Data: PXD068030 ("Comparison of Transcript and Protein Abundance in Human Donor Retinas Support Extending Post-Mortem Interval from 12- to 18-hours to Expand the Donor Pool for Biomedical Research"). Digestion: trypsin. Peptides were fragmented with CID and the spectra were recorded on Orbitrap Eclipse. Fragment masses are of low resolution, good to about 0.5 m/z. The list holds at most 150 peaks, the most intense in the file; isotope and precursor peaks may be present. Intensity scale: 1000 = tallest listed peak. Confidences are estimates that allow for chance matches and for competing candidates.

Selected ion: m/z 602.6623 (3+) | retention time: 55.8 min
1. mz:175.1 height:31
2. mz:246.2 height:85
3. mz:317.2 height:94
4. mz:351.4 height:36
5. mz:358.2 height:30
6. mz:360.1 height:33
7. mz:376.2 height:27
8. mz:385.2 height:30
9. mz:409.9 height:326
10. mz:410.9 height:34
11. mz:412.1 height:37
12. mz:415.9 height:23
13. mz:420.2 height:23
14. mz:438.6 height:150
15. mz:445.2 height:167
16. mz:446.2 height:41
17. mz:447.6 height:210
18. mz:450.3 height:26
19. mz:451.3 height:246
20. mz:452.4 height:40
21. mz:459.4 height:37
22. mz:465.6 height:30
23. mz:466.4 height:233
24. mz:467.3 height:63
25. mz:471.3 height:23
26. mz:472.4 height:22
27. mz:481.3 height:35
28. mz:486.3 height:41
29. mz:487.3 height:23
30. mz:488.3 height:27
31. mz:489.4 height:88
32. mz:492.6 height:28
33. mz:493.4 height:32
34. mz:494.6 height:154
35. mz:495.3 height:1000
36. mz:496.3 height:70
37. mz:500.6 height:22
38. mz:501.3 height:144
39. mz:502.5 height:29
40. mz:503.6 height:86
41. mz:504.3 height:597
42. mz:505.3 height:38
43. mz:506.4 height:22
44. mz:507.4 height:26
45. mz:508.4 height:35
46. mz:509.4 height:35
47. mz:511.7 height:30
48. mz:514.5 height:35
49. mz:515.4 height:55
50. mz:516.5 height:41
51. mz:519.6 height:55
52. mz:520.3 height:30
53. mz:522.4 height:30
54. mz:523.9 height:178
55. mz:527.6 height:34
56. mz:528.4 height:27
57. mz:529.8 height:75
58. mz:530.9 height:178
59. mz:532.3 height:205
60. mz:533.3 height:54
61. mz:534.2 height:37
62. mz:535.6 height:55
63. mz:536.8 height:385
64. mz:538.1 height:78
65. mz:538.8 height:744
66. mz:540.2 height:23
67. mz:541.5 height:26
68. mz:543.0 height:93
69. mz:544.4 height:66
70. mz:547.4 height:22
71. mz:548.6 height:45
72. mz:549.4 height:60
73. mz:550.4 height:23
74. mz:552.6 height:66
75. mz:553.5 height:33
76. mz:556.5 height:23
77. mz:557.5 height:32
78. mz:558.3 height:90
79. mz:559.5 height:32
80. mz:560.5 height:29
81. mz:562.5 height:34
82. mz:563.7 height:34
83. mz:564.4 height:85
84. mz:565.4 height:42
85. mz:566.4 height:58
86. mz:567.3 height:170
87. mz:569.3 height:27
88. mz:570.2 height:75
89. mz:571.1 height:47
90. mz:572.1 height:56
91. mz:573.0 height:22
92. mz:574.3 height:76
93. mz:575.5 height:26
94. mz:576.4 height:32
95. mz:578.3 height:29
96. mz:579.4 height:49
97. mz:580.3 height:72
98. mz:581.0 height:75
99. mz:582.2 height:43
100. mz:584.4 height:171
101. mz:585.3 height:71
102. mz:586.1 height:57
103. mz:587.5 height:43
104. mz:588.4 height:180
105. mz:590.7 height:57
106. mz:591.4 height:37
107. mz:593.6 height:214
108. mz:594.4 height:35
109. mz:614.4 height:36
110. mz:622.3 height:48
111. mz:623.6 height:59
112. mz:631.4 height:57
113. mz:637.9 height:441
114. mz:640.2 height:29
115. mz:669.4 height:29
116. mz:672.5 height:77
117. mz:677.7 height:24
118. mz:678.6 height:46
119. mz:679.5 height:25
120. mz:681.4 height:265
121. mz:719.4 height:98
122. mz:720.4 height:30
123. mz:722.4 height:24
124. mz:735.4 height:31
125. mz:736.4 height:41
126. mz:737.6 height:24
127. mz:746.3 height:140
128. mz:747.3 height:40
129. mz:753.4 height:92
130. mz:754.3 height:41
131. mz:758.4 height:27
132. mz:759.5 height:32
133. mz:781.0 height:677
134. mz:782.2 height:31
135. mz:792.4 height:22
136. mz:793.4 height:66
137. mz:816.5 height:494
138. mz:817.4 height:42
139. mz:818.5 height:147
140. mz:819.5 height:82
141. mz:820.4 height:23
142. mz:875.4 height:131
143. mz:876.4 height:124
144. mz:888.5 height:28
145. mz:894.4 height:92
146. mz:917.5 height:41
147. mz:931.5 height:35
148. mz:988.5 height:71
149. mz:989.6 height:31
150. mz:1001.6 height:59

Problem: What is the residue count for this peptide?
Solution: Residues: 14.

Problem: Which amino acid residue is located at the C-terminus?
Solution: Arginine, written R.

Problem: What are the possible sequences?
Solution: [TMTpro]-AQSQVLEDVSQAAR
Assignment confidence: 0.99

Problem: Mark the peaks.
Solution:
175.1 y1
246.2 y2
317.2 y3
409.9 b5 2+
438.6 y8 2+
445.2 y4
446.2 y4 isotope
466.4 b6 2+
494.6 y9 2+
504.3 b2
505.3 b2 isotope
530.9 b7 2+
532.3 y5
533.3 y5 isotope
588.4 b8 2+
631.4 y6
637.9 b9 2+
681.4 b10 2+
719.4 b4
720.4 b4 isotope
746.3 y7
747.3 y7 isotope
781.0 b12 2+
816.5 b13 2+
818.5 b5
819.5 b5 isotope
875.4 y8
931.5 b6
988.5 y9
989.6 y9 isotope

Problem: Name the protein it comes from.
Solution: Synemin (SYNM, O15061), residues 1112 to 1125.

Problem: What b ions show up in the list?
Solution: b2, b4, b5, b6, b7, b8, b9, b10, b12 and b13.

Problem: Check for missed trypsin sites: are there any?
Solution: None present.

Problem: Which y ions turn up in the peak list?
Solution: y1, y2, y3, y4, y5, y6, y7, y8 and y9.